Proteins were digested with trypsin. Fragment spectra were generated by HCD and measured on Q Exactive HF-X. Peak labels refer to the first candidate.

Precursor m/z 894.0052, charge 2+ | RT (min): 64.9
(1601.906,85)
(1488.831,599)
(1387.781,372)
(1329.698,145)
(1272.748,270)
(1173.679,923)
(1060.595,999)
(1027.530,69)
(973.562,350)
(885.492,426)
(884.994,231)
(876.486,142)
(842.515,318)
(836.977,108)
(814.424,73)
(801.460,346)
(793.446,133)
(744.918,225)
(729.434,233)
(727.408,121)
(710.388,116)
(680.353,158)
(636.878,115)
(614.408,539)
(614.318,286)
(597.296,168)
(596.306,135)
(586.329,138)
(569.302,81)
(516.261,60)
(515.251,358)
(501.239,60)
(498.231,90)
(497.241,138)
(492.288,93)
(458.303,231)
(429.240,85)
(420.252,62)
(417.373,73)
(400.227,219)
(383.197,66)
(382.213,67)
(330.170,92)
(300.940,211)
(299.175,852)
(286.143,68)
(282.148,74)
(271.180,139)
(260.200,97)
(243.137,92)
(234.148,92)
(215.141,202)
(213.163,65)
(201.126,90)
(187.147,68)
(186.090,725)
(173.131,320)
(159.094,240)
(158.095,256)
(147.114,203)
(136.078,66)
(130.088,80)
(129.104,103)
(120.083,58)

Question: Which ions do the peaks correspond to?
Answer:
| m/z | ion |
|---|---|
| 147.114 | y1 +K |
| 260.200 | y2 +I |
| 458.303 | y4 +PT |
| 614.408 | y5 +R |
| 729.434 | y6 +D |
| 842.515 | y7 +I |
| 973.562 | y8 +M |
| 1060.595 | y9 +S |
| 1173.679 | y10 +L |
| 1272.748 | y11 +V |
| 636.878 | y11++ |
| 1387.781 | y12 +D |
| 1488.831 | y13 +T |
| 744.918 | y13++ |
| 1601.906 | y14 +L |
| 801.460 | y14++ |
| 836.977 | y15++ +A |
| 186.090 | b2 +NA |
| 299.175 | b3 +L |
| 400.227 | b4 +T |
| 515.251 | b5 +D |
| 614.318 | b6 +V |
| 727.408 | b7 +L |
| 1329.698 | b12 |
| 129.104 | y1-H2O |
| 130.088 | y1-NH3 |
| 282.148 | b3-NH3 |
| 382.213 | b4-H2O |
| 383.197 | b4-NH3 |
| 497.241 | b5-H2O |
| 498.231 | b5-NH3 |
| 596.306 | b6-H2O |
| 597.296 | b6-NH3 |
| 158.095 | a2 |
| 271.180 | a3 |
| 586.329 | a6 |
| 884.994 | precursor-H2O++ |
| 885.492 | precursor-NH3++ |
| 173.131 | internal LS-CO |
| 187.147 | internal LT-CO |
| 201.126 | internal LS |
| 213.163 | internal VL |
| 215.141 | internal LT |
| 330.170 | internal LTD |
| 429.240 | internal LTDV |

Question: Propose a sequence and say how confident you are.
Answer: NALTDVLSMIDRPTIK (99%)

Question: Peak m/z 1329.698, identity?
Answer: For m/z 1329.698, the assignment is b12: the first 12 residues (NALTDVLSMIDR), charge 1+.